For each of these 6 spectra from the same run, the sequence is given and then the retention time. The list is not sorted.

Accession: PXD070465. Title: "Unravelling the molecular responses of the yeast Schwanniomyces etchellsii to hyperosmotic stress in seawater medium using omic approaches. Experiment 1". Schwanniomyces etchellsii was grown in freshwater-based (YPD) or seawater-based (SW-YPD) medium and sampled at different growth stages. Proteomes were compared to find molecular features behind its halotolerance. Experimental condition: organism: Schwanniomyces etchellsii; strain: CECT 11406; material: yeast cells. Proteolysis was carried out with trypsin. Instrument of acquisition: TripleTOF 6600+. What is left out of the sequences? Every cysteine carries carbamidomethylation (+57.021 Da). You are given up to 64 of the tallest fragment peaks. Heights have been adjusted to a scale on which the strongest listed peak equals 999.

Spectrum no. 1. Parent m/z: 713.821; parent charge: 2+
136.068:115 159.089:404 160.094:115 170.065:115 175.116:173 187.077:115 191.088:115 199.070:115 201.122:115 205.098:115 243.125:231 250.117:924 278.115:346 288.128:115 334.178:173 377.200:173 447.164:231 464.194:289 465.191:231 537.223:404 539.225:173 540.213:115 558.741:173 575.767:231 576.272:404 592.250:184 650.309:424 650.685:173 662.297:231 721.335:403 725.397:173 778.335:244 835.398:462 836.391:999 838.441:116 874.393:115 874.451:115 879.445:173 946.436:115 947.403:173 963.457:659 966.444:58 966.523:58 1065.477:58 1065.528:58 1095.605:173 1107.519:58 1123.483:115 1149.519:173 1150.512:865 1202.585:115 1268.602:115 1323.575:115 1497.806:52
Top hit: NYWQNAICAMR
Confidence: 99%
Marked peaks: 159.09 (imm W), 160.09 (imm W iso1), 175.12 (y1), 250.12 (a2), 278.12 (b2), 377.20 (y3), 447.16 (b3-NH3), 464.19 (b3), 537.22 (y4), 592.25 (b4), 650.31 (y5), 721.34 (y6), 835.40 (y7), 946.44 (y8-NH3), 963.46 (y8), 1149.52 (y9)
Elution time: 26.6 minutes

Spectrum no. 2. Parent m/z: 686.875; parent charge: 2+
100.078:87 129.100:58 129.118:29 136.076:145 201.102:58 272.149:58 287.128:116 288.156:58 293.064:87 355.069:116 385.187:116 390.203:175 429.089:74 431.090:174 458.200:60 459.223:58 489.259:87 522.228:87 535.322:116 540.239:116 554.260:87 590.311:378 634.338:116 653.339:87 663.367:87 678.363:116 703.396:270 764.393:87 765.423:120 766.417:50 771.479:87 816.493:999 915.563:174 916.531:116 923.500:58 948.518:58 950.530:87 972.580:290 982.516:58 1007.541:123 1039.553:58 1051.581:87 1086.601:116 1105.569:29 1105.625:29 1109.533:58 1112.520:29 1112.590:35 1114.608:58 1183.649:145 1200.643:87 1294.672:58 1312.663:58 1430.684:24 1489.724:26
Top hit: ATNNGVLITVNEK
Confidence: 99%
Marked peaks: 390.20 (y3), 458.20 (b5), 489.26 (y4), 540.24 (b6-NH3), 590.31 (y5), 678.36 (parent-NH3++), 703.40 (y6), 765.42 (b8-H2O), 766.42 (b8-NH3), 816.49 (y7), 915.56 (y8), 972.58 (y9), 1086.60 (y10), 1183.65 (y11-NH3), 1200.64 (y11)
Elution time: 15.1 minutes

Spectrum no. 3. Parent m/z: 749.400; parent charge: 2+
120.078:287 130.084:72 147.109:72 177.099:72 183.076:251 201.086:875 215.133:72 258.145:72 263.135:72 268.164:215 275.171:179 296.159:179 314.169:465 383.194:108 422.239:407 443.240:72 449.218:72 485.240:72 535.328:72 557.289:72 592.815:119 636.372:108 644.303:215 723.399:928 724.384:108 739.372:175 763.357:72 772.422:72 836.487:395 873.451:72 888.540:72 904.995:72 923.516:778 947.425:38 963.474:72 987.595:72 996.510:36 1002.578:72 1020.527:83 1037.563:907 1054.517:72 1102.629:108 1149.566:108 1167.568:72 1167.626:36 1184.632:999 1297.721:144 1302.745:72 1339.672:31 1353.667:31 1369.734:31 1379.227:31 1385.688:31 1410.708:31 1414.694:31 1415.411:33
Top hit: EAIFNSLSTLFQK
Confidence: 99%
Marked peaks: 120.08 (imm F), 130.08 (y1-NH3), 183.08 (b2-H2O), 201.09 (b2), 258.15 (y2-NH3), 275.17 (y2), 296.16 (b3-H2O), 314.17 (b3), 422.24 (y3), 535.33 (y4), 592.82 (y10++), 636.37 (y5), 644.30 (b6-H2O), 723.40 (y6), 836.49 (y7), 923.52 (y8), 963.47 (b9), 1020.53 (y9-NH3), 1037.56 (y9), 1167.63 (y10-NH3), 1184.63 (y10), 1297.72 (y11)
Elution time: 35.6 minutes

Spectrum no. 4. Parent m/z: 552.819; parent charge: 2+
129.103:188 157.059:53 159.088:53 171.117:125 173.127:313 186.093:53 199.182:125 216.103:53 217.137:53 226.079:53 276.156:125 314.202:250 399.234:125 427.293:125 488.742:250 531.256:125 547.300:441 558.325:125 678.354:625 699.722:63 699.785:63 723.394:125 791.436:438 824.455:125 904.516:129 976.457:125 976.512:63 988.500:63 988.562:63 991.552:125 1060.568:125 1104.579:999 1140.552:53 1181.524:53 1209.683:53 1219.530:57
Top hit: LSLLMGLETK
Confidence: 99%
Marked peaks: 129.10 (y1-H2O), 173.13 (a2), 314.20 (b3), 427.29 (b4), 547.30 (y5), 558.33 (b5), 678.35 (y6), 791.44 (y7), 904.52 (y8), 991.55 (y9)
Elution time: 28.6 minutes

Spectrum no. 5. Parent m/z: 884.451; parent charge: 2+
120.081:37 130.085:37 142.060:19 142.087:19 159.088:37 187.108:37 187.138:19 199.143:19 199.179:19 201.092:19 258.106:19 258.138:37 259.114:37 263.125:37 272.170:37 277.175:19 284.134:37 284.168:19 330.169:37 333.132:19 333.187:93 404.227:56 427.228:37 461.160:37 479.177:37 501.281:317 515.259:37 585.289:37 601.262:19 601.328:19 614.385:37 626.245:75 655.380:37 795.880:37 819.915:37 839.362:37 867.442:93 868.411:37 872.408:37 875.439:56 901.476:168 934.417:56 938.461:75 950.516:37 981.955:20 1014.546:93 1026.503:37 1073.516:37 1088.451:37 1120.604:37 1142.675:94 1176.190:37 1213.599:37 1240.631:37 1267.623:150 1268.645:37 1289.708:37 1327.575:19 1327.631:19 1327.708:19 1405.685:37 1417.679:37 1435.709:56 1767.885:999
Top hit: (ac)-SFSDFKLASELPAWK
Confidence: 99%
Marked peaks: 120.08 (imm F), 130.09 (y1-NH3), 333.19 (y2), 404.23 (y3), 461.16 (b4-H2O), 479.18 (b4), 501.28 (y4), 626.25 (b5), 819.92 (y14++), 867.44 (b7), 875.44 (parent-H2O++), 901.48 (y8), 938.46 (b8), 1014.55 (y9), 1142.68 (y10), 1267.62 (b11), 1289.71 (y11), 1417.68 (b13-H2O), 1435.71 (b13), 1767.89 (parent)
Elution time: 35.5 minutes

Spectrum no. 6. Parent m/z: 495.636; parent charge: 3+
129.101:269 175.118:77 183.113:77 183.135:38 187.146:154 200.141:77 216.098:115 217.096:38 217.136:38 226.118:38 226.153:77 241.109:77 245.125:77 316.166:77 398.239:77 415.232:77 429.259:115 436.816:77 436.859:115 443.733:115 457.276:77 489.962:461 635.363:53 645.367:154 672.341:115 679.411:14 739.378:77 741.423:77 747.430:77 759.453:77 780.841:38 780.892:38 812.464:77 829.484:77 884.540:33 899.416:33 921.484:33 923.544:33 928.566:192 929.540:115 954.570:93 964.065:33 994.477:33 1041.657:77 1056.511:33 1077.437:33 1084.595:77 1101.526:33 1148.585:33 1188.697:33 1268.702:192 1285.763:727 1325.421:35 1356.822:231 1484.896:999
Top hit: KAPFIVALNKIDR
Confidence: 99%
Marked peaks: 175.12 (y1), 183.11 (b2-NH3), 200.14 (b2), 316.17 (APF internal), 398.24 (VALN internal), 429.26 (y11+++), 489.96 (parent-NH3+++), 645.37 (y5), 741.42 (y6-NH3), 812.46 (y7-NH3), 829.48 (y7), 928.57 (y8), 954.57 (b9), 1041.66 (y9), 1188.70 (y10), 1285.76 (y11), 1356.82 (y12), 1484.90 (parent)
Elution time: 20.6 minutes